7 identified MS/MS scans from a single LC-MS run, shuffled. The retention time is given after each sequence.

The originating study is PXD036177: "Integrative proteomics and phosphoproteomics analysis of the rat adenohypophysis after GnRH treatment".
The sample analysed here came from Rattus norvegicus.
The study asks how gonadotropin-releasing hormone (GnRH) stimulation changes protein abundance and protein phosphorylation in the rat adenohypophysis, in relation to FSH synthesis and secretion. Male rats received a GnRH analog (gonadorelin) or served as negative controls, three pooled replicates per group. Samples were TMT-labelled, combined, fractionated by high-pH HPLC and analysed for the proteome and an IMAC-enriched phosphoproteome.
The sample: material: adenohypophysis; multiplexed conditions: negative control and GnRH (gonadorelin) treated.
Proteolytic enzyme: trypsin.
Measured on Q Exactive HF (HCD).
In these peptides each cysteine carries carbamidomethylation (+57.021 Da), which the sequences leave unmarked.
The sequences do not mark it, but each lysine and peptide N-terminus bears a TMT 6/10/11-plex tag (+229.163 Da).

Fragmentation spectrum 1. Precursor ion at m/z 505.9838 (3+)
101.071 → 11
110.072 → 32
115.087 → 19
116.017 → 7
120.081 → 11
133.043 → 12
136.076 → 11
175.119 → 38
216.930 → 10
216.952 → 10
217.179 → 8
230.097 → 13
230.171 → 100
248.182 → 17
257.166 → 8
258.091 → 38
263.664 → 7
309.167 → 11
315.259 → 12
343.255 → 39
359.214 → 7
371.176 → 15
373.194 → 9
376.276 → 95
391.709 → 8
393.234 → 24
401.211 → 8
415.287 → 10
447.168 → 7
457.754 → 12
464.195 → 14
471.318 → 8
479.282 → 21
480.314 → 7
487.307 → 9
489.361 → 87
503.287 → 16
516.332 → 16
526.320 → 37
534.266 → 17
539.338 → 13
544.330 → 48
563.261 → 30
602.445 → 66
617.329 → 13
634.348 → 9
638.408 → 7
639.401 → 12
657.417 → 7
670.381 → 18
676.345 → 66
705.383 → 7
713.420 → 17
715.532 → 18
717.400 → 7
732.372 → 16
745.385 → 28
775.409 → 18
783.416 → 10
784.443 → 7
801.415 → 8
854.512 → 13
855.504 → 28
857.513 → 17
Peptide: LCSPNLLIK
Estimated probability: 99%
Alternative assignments: n/a
Peak annotations:
101.071 → 11 (?)
110.072 → 32 (?)
115.087 → 19 (?)
116.017 → 7 (?)
120.081 → 11 (?)
133.043 → 12 (imm(C(cam)))
136.076 → 11 (?)
175.119 → 38 (?)
216.930 → 10 (?)
216.952 → 10 (?)
217.179 → 8 (?)
230.097 → 13 (?)
230.171 → 100 (whole tag)
248.182 → 17 (?)
257.166 → 8 (?)
258.091 → 38 (?)
263.664 → 7 (?)
309.167 → 11 (?)
315.259 → 12 (a1)
343.255 → 39 (b1)
359.214 → 7 (?)
371.176 → 15 (?)
373.194 → 9 (?)
376.276 → 95 (y1)
391.709 → 8 (?)
393.234 → 24 (?)
401.211 → 8 (?)
415.287 → 10 (y5^2+)
447.168 → 7 (?)
457.754 → 12 (?)
464.195 → 14 (?)
471.318 → 8 (?)
479.282 → 21 (?)
480.314 → 7 (?)
487.307 → 9 (?)
489.361 → 87 (y2)
503.287 → 16 (b2)
516.332 → 16 (?)
526.320 → 37 (?)
534.266 → 17 (?)
539.338 → 13 (?)
544.330 → 48 (?)
563.261 → 30 (?)
602.445 → 66 (y3)
617.329 → 13 (?)
634.348 → 9 (?)
638.408 → 7 (?)
639.401 → 12 (?)
657.417 → 7 (?)
670.381 → 18 (?)
676.345 → 66 (?)
705.383 → 7 (?)
713.420 → 17 (?)
715.532 → 18 (y4)
717.400 → 7 (?)
732.372 → 16 (?)
745.385 → 28 (?)
775.409 → 18 (?)
783.416 → 10 (?)
784.443 → 7 (?)
801.415 → 8 (b5)
854.512 → 13 (?)
855.504 → 28 (?)
857.513 → 17 (?)
Retention time: 31.3 min

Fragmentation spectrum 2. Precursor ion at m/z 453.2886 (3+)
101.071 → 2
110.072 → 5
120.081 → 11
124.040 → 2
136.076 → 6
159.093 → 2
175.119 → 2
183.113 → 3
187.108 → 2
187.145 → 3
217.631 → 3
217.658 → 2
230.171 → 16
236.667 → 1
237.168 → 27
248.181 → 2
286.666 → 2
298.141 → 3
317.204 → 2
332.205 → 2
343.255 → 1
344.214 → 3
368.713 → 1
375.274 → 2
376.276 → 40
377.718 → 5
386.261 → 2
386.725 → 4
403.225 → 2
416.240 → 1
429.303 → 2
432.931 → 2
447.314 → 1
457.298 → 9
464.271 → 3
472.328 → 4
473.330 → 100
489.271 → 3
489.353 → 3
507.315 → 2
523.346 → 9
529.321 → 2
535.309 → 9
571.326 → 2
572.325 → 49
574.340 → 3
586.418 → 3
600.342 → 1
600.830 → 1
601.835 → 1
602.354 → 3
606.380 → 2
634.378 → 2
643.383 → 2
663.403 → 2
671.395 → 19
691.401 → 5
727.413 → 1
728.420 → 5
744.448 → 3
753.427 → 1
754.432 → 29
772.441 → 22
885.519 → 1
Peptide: GGIDVTLPK
Estimated probability: 99%
Alternative assignments: n/a
Peak annotations:
101.071 → 2 (?)
110.072 → 5 (?)
120.081 → 11 (?)
124.040 → 2 (?)
136.076 → 6 (?)
159.093 → 2 (?)
175.119 → 2 (?)
183.113 → 3 (?)
187.108 → 2 (?)
187.145 → 3 (?)
217.631 → 3 (?)
217.658 → 2 (?)
230.171 → 16 (whole tag)
236.667 → 1 (?)
237.168 → 27 (y2^2+)
248.181 → 2 (?)
286.666 → 2 (?)
298.141 → 3 (?)
317.204 → 2 (?)
332.205 → 2 (?)
343.255 → 1 (?)
344.214 → 3 (b2)
368.713 → 1 (?)
375.274 → 2 (?)
376.276 → 40 (y1)
377.718 → 5 (?)
386.261 → 2 (?)
386.725 → 4 (?)
403.225 → 2 (?)
416.240 → 1 (?)
429.303 → 2 (a3)
432.931 → 2 (?)
447.314 → 1 (?)
457.298 → 9 (b3)
464.271 → 3 (?)
472.328 → 4 (?)
473.330 → 100 (y2)
489.271 → 3 (?)
489.353 → 3 (?)
507.315 → 2 (?)
523.346 → 9 (?)
529.321 → 2 (?)
535.309 → 9 (?)
571.326 → 2 (?)
572.325 → 49 (b4)
574.340 → 3 (?)
586.418 → 3 (y3)
600.342 → 1 (?)
600.830 → 1 (?)
601.835 → 1 (?)
602.354 → 3 (?)
606.380 → 2 (?)
634.378 → 2 (?)
643.383 → 2 (?)
663.403 → 2 (?)
671.395 → 19 (b5)
691.401 → 5 (?)
727.413 → 1 (?)
728.420 → 5 (?)
744.448 → 3 (a6)
753.427 → 1 (?)
754.432 → 29 (b6-H2O)
772.441 → 22 (b6)
885.519 → 1 (b7)
Retention time: 41.4 min

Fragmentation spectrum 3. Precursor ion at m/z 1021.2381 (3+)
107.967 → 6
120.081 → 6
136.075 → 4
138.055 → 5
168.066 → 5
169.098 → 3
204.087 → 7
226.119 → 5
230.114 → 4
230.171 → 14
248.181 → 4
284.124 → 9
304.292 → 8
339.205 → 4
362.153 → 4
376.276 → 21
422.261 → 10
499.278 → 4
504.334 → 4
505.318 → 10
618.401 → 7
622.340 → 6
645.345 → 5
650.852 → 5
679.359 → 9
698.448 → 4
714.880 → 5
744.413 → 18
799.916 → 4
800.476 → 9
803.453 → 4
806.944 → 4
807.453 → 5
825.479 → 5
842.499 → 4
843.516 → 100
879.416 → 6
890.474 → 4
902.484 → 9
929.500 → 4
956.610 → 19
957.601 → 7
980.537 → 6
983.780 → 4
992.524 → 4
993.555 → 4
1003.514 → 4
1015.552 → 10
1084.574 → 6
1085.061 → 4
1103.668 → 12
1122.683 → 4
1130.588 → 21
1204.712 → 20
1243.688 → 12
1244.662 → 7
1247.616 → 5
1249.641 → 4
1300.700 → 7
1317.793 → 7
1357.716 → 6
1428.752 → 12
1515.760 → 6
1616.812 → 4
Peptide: GQETVGTLDLGGASTQITFLPQLEK
Estimated probability: 99%
Alternative assignments: n/a
Peak annotations:
107.967 → 6 (?)
120.081 → 6 (imm(F))
136.075 → 4 (?)
138.055 → 5 (?)
168.066 → 5 (?)
169.098 → 3 (?)
204.087 → 7 (?)
226.119 → 5 (internal PQ)
230.114 → 4 (internal TQ)
230.171 → 14 (whole tag)
248.181 → 4 (?)
284.124 → 9 (?)
304.292 → 8 (?)
339.205 → 4 (internal LPQ)
362.153 → 4 (?)
376.276 → 21 (y1)
422.261 → 10 (y5^2+)
499.278 → 4 (?)
504.334 → 4 (?)
505.318 → 10 (y2)
618.401 → 7 (y3)
622.340 → 6 (?)
645.345 → 5 (b4)
650.852 → 5 (?)
679.359 → 9 (?)
698.448 → 4 (?)
714.880 → 5 (?)
744.413 → 18 (b5)
799.916 → 4 (?)
800.476 → 9 (?)
803.453 → 4 (?)
806.944 → 4 (?)
807.453 → 5 (?)
825.479 → 5 (?)
842.499 → 4 (?)
843.516 → 100 (y5)
879.416 → 6 (?)
890.474 → 4 (?)
902.484 → 9 (b7)
929.500 → 4 (?)
956.610 → 19 (y6)
957.601 → 7 (?)
980.537 → 6 (?)
983.780 → 4 (?)
992.524 → 4 (?)
993.555 → 4 (?)
1003.514 → 4 (?)
1015.552 → 10 (b8)
1084.574 → 6 (?)
1085.061 → 4 (?)
1103.668 → 12 (y7)
1122.683 → 4 (?)
1130.588 → 21 (b9)
1204.712 → 20 (y8)
1243.688 → 12 (b10)
1244.662 → 7 (?)
1247.616 → 5 (?)
1249.641 → 4 (?)
1300.700 → 7 (b11)
1317.793 → 7 (y9)
1357.716 → 6 (b12)
1428.752 → 12 (b13)
1515.760 → 6 (b14)
1616.812 → 4 (b15)
Retention time: 51.3 min

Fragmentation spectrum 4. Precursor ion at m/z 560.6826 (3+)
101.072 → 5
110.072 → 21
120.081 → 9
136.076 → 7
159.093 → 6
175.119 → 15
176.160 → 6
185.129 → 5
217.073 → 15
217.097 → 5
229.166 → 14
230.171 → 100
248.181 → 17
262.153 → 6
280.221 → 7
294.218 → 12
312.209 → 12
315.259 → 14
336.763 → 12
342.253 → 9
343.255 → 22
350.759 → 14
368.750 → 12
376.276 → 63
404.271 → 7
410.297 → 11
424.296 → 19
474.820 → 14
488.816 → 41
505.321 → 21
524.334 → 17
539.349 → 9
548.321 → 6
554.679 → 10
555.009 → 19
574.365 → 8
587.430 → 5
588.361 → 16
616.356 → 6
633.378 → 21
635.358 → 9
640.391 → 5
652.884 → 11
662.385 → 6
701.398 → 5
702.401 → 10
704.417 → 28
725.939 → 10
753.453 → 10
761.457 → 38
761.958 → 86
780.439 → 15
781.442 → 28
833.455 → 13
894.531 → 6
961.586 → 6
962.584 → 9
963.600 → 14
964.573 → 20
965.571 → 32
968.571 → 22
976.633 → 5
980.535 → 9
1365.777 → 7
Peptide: KLFEAQEK
Estimated probability: 99%
Alternative assignments: n/a
Peak annotations:
101.072 → 5 (imm(Q))
110.072 → 21 (?)
120.081 → 9 (imm(F))
136.076 → 7 (?)
159.093 → 6 (?)
175.119 → 15 (?)
176.160 → 6 (?)
185.129 → 5 (?)
217.073 → 15 (?)
217.097 → 5 (?)
229.166 → 14 (?)
230.171 → 100 (whole tag)
248.181 → 17 (?)
262.153 → 6 (?)
280.221 → 7 (?)
294.218 → 12 (b1^2+)
312.209 → 12 (?)
315.259 → 14 (?)
336.763 → 12 (?)
342.253 → 9 (b2-NH3^2+)
343.255 → 22 (?)
350.759 → 14 (b2^2+)
368.750 → 12 (?)
376.276 → 63 (y1)
404.271 → 7 (?)
410.297 → 11 (?)
424.296 → 19 (b3^2+)
474.820 → 14 (?)
488.816 → 41 (b4^2+)
505.321 → 21 (y2)
524.334 → 17 (b5^2+)
539.349 → 9 (?)
548.321 → 6 (?)
554.679 → 10 (precursor-H2O^3+)
555.009 → 19 (precursor-NH3^3+)
574.365 → 8 (?)
587.430 → 5 (b1)
588.361 → 16 (b6^2+)
616.356 → 6 (y3-NH3)
633.378 → 21 (y3)
635.358 → 9 (?)
640.391 → 5 (?)
652.884 → 11 (b7^2+)
662.385 → 6 (?)
701.398 → 5 (?)
702.401 → 10 (?)
704.417 → 28 (y4)
725.939 → 10 (?)
753.453 → 10 (?)
761.457 → 38 (?)
761.958 → 86 (?)
780.439 → 15 (?)
781.442 → 28 (?)
833.455 → 13 (y5)
894.531 → 6 (?)
961.586 → 6 (?)
962.584 → 9 (?)
963.600 → 14 (?)
964.573 → 20 (?)
965.571 → 32 (?)
968.571 → 22 (?)
976.633 → 5 (b4)
980.535 → 9 (y6)
1365.777 → 7 (?)
Retention time: 30.4 min

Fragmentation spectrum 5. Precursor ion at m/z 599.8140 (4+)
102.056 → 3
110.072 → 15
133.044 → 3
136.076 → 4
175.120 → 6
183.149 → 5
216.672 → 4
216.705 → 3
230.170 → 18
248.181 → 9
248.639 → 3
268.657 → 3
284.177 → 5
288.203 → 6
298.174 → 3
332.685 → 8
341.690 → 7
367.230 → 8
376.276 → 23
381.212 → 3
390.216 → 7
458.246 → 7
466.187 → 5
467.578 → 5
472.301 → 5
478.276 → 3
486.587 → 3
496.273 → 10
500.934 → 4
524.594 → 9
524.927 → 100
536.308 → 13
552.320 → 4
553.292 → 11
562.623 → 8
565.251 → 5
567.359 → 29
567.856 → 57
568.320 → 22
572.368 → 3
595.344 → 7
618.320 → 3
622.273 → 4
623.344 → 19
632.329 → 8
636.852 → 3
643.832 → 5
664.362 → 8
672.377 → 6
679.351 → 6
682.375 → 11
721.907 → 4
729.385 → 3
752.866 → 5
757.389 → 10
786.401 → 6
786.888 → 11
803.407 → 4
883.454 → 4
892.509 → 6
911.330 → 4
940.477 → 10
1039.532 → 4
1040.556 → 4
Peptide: HEVSPLPCHAVGPYSCK
Estimated probability: 99%
Alternative assignments: n/a
Peak annotations:
102.056 → 3 (imm(E))
110.072 → 15 (imm(H))
133.044 → 3 (imm(C(cam)))
136.076 → 4 (imm(Y))
175.120 → 6 (?)
183.149 → 5 (?)
216.672 → 4 (?)
216.705 → 3 (?)
230.170 → 18 (whole tag)
248.181 → 9 (?)
248.639 → 3 (b2^2+)
268.657 → 3 (y2^2+)
284.177 → 5 (?)
288.203 → 6 (?)
298.174 → 3 (b3^2+)
332.685 → 8 (b4-H2O^2+)
341.690 → 7 (b4^2+)
367.230 → 8 (b1)
376.276 → 23 (y1)
381.212 → 3 (b5-H2O^2+)
390.216 → 7 (b5^2+)
458.246 → 7 (?)
466.187 → 5 (internal PCHA)
467.578 → 5 (?)
472.301 → 5 (?)
478.276 → 3 (?)
486.587 → 3 (?)
496.273 → 10 (b2)
500.934 → 4 (?)
524.594 → 9 (?)
524.927 → 100 (?)
536.308 → 13 (y2)
552.320 → 4 (?)
553.292 → 11 (?)
562.623 → 8 (?)
565.251 → 5 (?)
567.359 → 29 (?)
567.856 → 57 (?)
568.320 → 22 (?)
572.368 → 3 (?)
595.344 → 7 (b3)
618.320 → 3 (?)
622.273 → 4 (internal PCHAVG)
623.344 → 19 (y3)
632.329 → 8 (?)
636.852 → 3 (?)
643.832 → 5 (b9^2+)
664.362 → 8 (b4-H2O)
672.377 → 6 (?)
679.351 → 6 (b10^2+)
682.375 → 11 (b4)
721.907 → 4 (?)
729.385 → 3 (?)
752.866 → 5 (y11^2+)
757.389 → 10 (b12^2+)
786.401 → 6 (y4)
786.888 → 11 (?)
803.407 → 4 (?)
883.454 → 4 (y5)
892.509 → 6 (b6)
911.330 → 4 (?)
940.477 → 10 (y6)
1039.532 → 4 (?)
1040.556 → 4 (?)
Retention time: 26.5 min

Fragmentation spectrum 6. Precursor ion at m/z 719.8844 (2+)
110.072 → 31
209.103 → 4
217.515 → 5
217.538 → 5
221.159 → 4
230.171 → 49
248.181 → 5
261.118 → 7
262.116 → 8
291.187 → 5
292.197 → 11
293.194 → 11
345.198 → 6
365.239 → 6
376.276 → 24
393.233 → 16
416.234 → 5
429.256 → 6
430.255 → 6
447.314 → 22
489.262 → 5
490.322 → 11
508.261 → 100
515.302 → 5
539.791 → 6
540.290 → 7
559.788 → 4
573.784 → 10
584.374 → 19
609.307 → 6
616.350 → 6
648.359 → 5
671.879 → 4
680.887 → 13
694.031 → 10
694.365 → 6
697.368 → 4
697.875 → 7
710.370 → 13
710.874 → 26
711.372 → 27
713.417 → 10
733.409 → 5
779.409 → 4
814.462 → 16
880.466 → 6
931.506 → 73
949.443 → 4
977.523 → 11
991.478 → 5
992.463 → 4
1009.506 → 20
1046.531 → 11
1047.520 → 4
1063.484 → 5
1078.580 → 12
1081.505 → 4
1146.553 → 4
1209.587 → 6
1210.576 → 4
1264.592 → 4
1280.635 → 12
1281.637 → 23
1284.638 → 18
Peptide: YDPTNENK
Estimated probability: 99%
Alternative assignments: n/a
Peak annotations:
110.072 → 31 (?)
209.103 → 4 (?)
217.515 → 5 (?)
217.538 → 5 (?)
221.159 → 4 (?)
230.171 → 49 (whole tag)
248.181 → 5 (?)
261.118 → 7 (?)
262.116 → 8 (?)
291.187 → 5 (?)
292.197 → 11 (?)
293.194 → 11 (?)
345.198 → 6 (?)
365.239 → 6 (a1)
376.276 → 24 (y1)
393.233 → 16 (b1)
416.234 → 5 (?)
429.256 → 6 (?)
430.255 → 6 (?)
447.314 → 22 (?)
489.262 → 5 (?)
490.322 → 11 (y2)
508.261 → 100 (b2)
515.302 → 5 (?)
539.791 → 6 (?)
540.290 → 7 (?)
559.788 → 4 (?)
573.784 → 10 (?)
584.374 → 19 (?)
609.307 → 6 (?)
616.350 → 6 (?)
648.359 → 5 (?)
671.879 → 4 (?)
680.887 → 13 (?)
694.031 → 10 (?)
694.365 → 6 (?)
697.368 → 4 (?)
697.875 → 7 (?)
710.370 → 13 (?)
710.874 → 26 (precursor-H2O^2+)
711.372 → 27 (precursor-NH3^2+)
713.417 → 10 (?)
733.409 → 5 (y4)
779.409 → 4 (?)
814.462 → 16 (?)
880.466 → 6 (?)
931.506 → 73 (y6)
949.443 → 4 (b6)
977.523 → 11 (?)
991.478 → 5 (?)
992.463 → 4 (?)
1009.506 → 20 (?)
1046.531 → 11 (y7)
1047.520 → 4 (?)
1063.484 → 5 (b7)
1078.580 → 12 (?)
1081.505 → 4 (?)
1146.553 → 4 (?)
1209.587 → 6 (?)
1210.576 → 4 (?)
1264.592 → 4 (?)
1280.635 → 12 (?)
1281.637 → 23 (?)
1284.638 → 18 (?)
Retention time: 20.1 min

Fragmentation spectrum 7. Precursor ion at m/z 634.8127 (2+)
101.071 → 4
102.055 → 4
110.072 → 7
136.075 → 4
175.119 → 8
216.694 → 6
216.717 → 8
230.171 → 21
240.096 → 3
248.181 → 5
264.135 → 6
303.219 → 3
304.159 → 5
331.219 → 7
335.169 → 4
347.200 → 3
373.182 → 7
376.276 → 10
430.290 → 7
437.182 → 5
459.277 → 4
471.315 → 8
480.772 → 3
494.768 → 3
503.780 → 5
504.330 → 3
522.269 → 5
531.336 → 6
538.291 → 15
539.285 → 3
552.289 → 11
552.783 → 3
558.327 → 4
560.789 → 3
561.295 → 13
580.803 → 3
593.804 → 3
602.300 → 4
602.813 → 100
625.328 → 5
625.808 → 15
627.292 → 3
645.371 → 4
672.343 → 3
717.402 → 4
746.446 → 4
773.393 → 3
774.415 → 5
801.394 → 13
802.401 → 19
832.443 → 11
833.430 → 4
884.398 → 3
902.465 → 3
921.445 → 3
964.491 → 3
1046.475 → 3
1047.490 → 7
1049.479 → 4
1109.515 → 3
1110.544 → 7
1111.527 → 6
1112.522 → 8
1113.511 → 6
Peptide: TVTWDRDM[Oxidation]
Estimated probability: 99%
Alternative assignments: n/a
Peak annotations:
101.071 → 4 (?)
102.055 → 4 (y1-CH4SO)
110.072 → 7 (?)
136.075 → 4 (?)
175.119 → 8 (?)
216.694 → 6 (?)
216.717 → 8 (?)
230.171 → 21 (whole tag)
240.096 → 3 (?)
248.181 → 5 (?)
264.135 → 6 (?)
303.219 → 3 (?)
304.159 → 5 (?)
331.219 → 7 (b1)
335.169 → 4 (?)
347.200 → 3 (?)
373.182 → 7 (y3-CH4SO)
376.276 → 10 (?)
430.290 → 7 (b2)
437.182 → 5 (y3)
459.277 → 4 (?)
471.315 → 8 (?)
480.772 → 3 (?)
494.768 → 3 (?)
503.780 → 5 (?)
504.330 → 3 (?)
522.269 → 5 (?)
531.336 → 6 (b3)
538.291 → 15 (?)
539.285 → 3 (?)
552.289 → 11 (b7^2+)
552.783 → 3 (?)
558.327 → 4 (?)
560.789 → 3 (?)
561.295 → 13 (?)
580.803 → 3 (?)
593.804 → 3 (?)
602.300 → 4 (?)
602.813 → 100 (precursor-CH4SO^2+)
625.328 → 5 (?)
625.808 → 15 (precursor-H2O^2+)
627.292 → 3 (?)
645.371 → 4 (?)
672.343 → 3 (?)
717.402 → 4 (?)
746.446 → 4 (?)
773.393 → 3 (?)
774.415 → 5 (?)
801.394 → 13 (?)
802.401 → 19 (?)
832.443 → 11 (b5)
833.430 → 4 (?)
884.398 → 3 (?)
902.465 → 3 (?)
921.445 → 3 (?)
964.491 → 3 (?)
1046.475 → 3 (?)
1047.490 → 7 (?)
1049.479 → 4 (?)
1109.515 → 3 (?)
1110.544 → 7 (?)
1111.527 → 6 (?)
1112.522 → 8 (?)
1113.511 → 6 (?)
Retention time: 24.6 min